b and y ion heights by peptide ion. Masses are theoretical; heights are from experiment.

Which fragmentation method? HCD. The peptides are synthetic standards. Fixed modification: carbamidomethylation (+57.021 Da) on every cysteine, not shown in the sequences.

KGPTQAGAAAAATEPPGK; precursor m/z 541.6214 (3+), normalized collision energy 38
147.113	2	y1
186.124	1	b2
204.134	4	y2
256.645	1	b5 2+
283.176	2	b3
292.164	3	b6 2+
301.187	21	y3
314.669	1	y6 2+
320.674	4	b7 2+
356.193	4	b8 2+
384.224	1	b4
391.711	5	b9 2+
398.240	100	y4
427.230	3	b10 2+
462.749	1	b11 2+
512.283	3	b5
527.282	5	y5
583.320	3	b6
628.330	11	y6
640.341	12	b7
699.367	13	y7
711.378	30	b8
770.404	7	y8
782.416	32	b9
841.441	3	y9
853.453	18	b10
912.479	1	y10
924.490	4	b11
995.527	1	b12

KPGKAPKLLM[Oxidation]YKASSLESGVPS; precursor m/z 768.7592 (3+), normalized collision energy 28
203.103	100	y2
226.155	2	b2
283.176	1	b3
302.171	1	y3
411.271	2	b4
467.316	1	b9 2+
482.309	2	b5
540.834	1	b10 2+
622.365	1	b11 2+
707.456	1	b7
721.931	1	b13 2+
765.447	1	b14 2+
808.963	1	b15 2+
820.540	1	b8
865.505	2	b16 2+
930.027	3	b17 2+
933.624	1	b9
973.543	2	b18 2+
1002.053	15	b19 2+
1051.588	46	b20 2+
1243.723	1	b11

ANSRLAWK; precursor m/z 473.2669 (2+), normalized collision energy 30
147.113	91	y1
186.087	10	b2
333.192	28	y2
380.727	8	y6 2+
400.214	5	b7 2+
404.229	9	y3
429.220	14	b4
437.748	21	y7 2+
517.313	2	y4
542.305	18	b5
613.342	97	b6
673.414	5	y5
760.446	33	y6
799.421	100	b7
874.489	9	y7

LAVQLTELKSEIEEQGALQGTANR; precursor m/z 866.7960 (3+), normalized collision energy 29
175.119	14	y1
185.128	45	b2
284.197	16	b3
289.162	13	y2
360.199	13	y3
380.209	3	y7 2+
412.255	29	b4
461.247	11	y4
518.268	100	y5
525.340	15	b5
606.845	3	b11 2+
626.387	5	b6
646.327	75	y6
727.909	4	b13 2+
755.430	13	b7
759.411	61	y7
792.430	7	b14 2+
830.448	31	y8
865.937	8	y16 2+
868.514	8	b8
884.970	9	b16 2+
887.469	92	y9
922.479	10	y17 2+
987.000	6	y18 2+
996.609	2	b9
1015.528	32	y10
1037.524	24	y19 2+
1083.641	3	b10
1094.066	19	y20 2+
1144.571	24	y11
1158.095	10	y21 2+
1207.630	7	y22 2+
1212.683	11	b11
1243.148	4	y23 2+
1273.613	16	y12
1325.767	7	b12
1386.697	6	y13
1454.810	6	b13
1583.853	3	b14
1602.772	9	y15